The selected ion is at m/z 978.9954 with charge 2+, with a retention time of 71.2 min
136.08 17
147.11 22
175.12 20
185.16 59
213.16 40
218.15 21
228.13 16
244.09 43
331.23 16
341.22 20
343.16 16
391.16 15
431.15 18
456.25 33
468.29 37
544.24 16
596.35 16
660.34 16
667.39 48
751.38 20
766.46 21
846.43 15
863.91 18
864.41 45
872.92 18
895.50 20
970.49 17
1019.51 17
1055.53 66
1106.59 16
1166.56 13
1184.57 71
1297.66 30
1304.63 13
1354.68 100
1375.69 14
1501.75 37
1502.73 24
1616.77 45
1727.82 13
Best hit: LVQDFGLEC[Carbamidomethyl]EVAQHLAK
Conf.: 99%
Modified residues: carbamidomethylation on C9
Bond coverage: 15 of 16
Species: Nasonia vitripennis
Precursor neutral mass: 1955.976 Da
Ions assigned: y1 = 147.11 | a2 = 185.16 | b2 = 213.16 | y2 = 218.15 | int. VQ = 228.13 | int. QD = 244.09 | y3 = 331.23 | b3 = 341.22 | int. VQD = 343.16 | int. QDF = 391.16 | b4 = 456.25 | y4 = 468.29 | y5 = 596.35 | b6 = 660.34 | y6 = 667.39 | y13²⁺ = 751.38 | y7 = 766.46 | y15-H2O²⁺ = 863.91 | y15-NH3²⁺ = 864.41 | y15²⁺ = 872.92 | y8 = 895.50 | parent-NH3²⁺ = 970.49 | y9 = 1055.53 | y10-H2O = 1166.56 | y10 = 1184.57 | y11 = 1297.66 | y12 = 1354.68 | y13 = 1501.75 | y14 = 1616.77 | y15-NH3 = 1727.82

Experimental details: Sample origin: Nasonia vitripennis. Proteins were subjected to digestion with trypsin. The mass spectrometer used for acquisition was Q Exactive HF.